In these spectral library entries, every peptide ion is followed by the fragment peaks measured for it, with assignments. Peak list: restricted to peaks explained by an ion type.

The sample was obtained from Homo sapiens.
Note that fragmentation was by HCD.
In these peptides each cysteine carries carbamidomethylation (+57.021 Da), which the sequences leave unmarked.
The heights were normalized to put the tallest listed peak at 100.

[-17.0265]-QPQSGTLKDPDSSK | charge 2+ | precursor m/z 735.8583
101.07, 22 (imm(Q))
129.10, 40 (y1-18)
130.09, 28 (y1-17)
147.11, 33 (y1)
181.10, 10 (a2)
185.09, 9 (int(DP-28))
198.09, 5 (int(QS-18))
209.09, 15 (b2)
213.09, 9 (int(DP))
216.10, 5 (int(QS))
226.12, 18 (int(PQ))
234.14, 20 (y2)
321.18, 36 (y3)
337.15, 47 (b3)
424.18, 8 (b4)
436.20, 5 (y4)
463.19, 12 (b5-18)
533.26, 100 (y5)
564.24, 24 (b6-18)
567.78, 10 (y11^2+)
582.25, 13 (b6)
648.28, 16 (y6)
726.85, 10 (parent-18^2+)
727.35, 12 (parent-17^2+)
776.37, 17 (y7)
889.45, 13 (y8)
920.44, 5 (b9-18)
938.46, 56 (b9)
1047.53, 5 (y10)
1150.52, 10 (b11)
Probability: 99%

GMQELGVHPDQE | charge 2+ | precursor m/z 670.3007
101.07, 89 (imm(Q))
104.05, 15 (imm(M))
110.07, 46 (imm(H))
148.06, 13 (y1)
161.07, 81 (a2)
189.07, 48 (b2)
235.12, 22 (int(HP))
258.11, 59 (y2-18)
259.09, 13 (y2-17)
276.12, 13 (y2)
294.16, 33 (int(GVH))
317.13, 38 (b3)
341.15, 17 (int(PDQ))
371.19, 12 (int(QEL))
407.24, 18 (int(LGVH))
446.17, 33 (b4)
488.20, 93 (y4)
559.25, 14 (b5)
567.26, 37 (y10-18^2+)
607.25, 39 (y5-18)
625.26, 44 (y5)
764.32, 13 (y7-17)
781.35, 100 (y7)
876.41, 11 (y8-18)
894.43, 72 (y8)
1005.46, 17 (y9-18)
1023.47, 58 (y9)
1134.51, 35 (y10-17)
1151.53, 14 (y10)
Probability: 99%

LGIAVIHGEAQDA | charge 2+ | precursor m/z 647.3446
110.07, 28 (imm(H))
143.12, 33 (a2)
171.11, 52 (b2)
187.07, 38 (y2-18)
200.10, 30 (int(AQ))
205.08, 96 (y2)
242.15, 42 (int(GIA))
251.15, 23 (int(IH))
284.20, 76 (b3)
315.13, 51 (y3-18)
324.13, 27 (int(HGE))
327.24, 25 (a4)
341.22, 45 (int(GIAV))
355.23, 46 (b4)
395.17, 25 (int(HGEA))
421.26, 26 (int(AVIH))
426.31, 29 (a5)
454.30, 41 (b5)
704.45, 40 (b7)
727.30, 65 (y7)
840.38, 49 (y8)
890.51, 68 (b9)
921.44, 96 (y9-18)
939.45, 49 (y9)
961.55, 82 (b10)
993.46, 33 (y10-17)
1010.49, 100 (y10)
1089.60, 66 (b11)
1180.60, 33 (y12)
Probability: 99%

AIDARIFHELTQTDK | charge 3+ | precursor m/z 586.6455
110.07, 57 (imm(H))
120.08, 21 (imm(F))
129.10, 28 (y1-18)
130.09, 24 (y1-17)
147.11, 30 (y1)
157.13, 100 (a2)
185.13, 16 (b2)
230.11, 8 (int(TQ))
262.14, 14 (y2)
363.19, 17 (y3)
462.75, 23 (b8^2+)
486.24, 12 (y8^2+)
486.93, 12 (y12^3+)
527.28, 38 (b9^2+)
562.97, 8 (y14^3+)
580.64, 8 (parent-18^3+)
583.82, 8 (b10^2+)
584.32, 8 (b10^2+ isotope)
592.29, 22 (y5)
625.34, 12 (b11-18^2+)
634.35, 8 (b11^2+)
640.38, 9 (b6)
705.38, 29 (y6)
729.89, 21 (y12^2+)
778.40, 11 (y13-18^2+)
778.89, 14 (y13-17^2+)
787.41, 93 (y13^2+)
834.42, 26 (y7)
843.95, 9 (y14^2+)
924.51, 9 (b8)
971.48, 9 (y8)
Probability: 99%

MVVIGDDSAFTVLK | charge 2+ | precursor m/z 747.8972
104.05, 8 (imm(M))
120.08, 9 (imm(F))
129.10, 4 (y1-18)
130.09, 5 (y1-17)
147.11, 6 (y1)
185.16, 20 (int(VI-28))
199.14, 2 (int(VV))
203.12, 74 (a2)
213.16, 8 (int(VI))
231.12, 100 (b2)
260.20, 7 (y2)
330.18, 48 (b3)
359.26, 2 (y3)
460.32, 8 (y4)
583.31, 2 (y11^2+)
607.38, 5 (y5)
678.42, 3 (y6)
765.44, 7 (y7)
880.47, 7 (y8)
888.41, 6 (b9)
995.50, 8 (y9)
1052.53, 66 (y10)
1165.61, 33 (y11)
1264.68, 20 (y12)
Probability: 99%